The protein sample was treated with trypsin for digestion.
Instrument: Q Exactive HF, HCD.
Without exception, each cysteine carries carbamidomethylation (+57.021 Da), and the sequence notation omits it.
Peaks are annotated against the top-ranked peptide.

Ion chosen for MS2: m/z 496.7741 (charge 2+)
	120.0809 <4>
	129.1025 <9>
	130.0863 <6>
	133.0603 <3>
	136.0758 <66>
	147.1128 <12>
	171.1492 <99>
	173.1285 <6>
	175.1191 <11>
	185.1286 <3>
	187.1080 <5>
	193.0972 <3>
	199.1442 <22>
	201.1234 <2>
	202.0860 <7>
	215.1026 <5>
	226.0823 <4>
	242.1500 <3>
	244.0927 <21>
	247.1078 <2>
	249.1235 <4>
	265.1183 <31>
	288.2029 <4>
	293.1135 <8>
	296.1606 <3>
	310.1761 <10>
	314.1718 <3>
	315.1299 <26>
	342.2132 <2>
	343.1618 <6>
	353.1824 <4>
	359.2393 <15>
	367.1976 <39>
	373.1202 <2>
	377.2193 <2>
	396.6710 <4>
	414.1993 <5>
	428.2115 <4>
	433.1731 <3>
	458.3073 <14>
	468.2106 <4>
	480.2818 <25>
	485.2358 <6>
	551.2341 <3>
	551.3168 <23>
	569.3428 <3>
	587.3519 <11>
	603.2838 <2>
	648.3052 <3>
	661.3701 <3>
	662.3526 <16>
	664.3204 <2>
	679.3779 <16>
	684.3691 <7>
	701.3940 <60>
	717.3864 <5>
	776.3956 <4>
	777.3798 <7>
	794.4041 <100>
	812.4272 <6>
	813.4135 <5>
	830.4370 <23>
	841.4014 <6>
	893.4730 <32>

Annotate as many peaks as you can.
  147.11 y1
  310.18 y2
  367.20 y3
  480.28 y4
  551.32 y5
  679.38 y6
  794.40 y7
  893.47 y8
  199.14 b2
  314.17 b3
  129.10 y1-H2O
  130.09 y1-NH3
  662.35 y6-NH3
  776.40 y7-H2O
  777.38 y7-NH3
  296.16 b3-H2O
  171.15 a2
  185.13 AL internal
  187.11 VD-CO internal
  215.10 VD internal
  242.15 ALG internal
  244.09 DQ internal
  315.13 DQA internal
  343.16 VDQ internal
  414.20 VDQA internal
  428.21 DQAL internal
  136.08 imm. Y

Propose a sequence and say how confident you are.
VVDQALGYK [very strong, 99%]

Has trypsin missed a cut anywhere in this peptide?
No.

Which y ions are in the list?
y1, y2, y3, y4, y5, y6, y7 and y8.

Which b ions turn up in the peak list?
b2 and b3.

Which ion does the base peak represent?
At m/z 794.4041 the ion is y7, which denotes the last 7 residues (DQALGYK), charge 1+.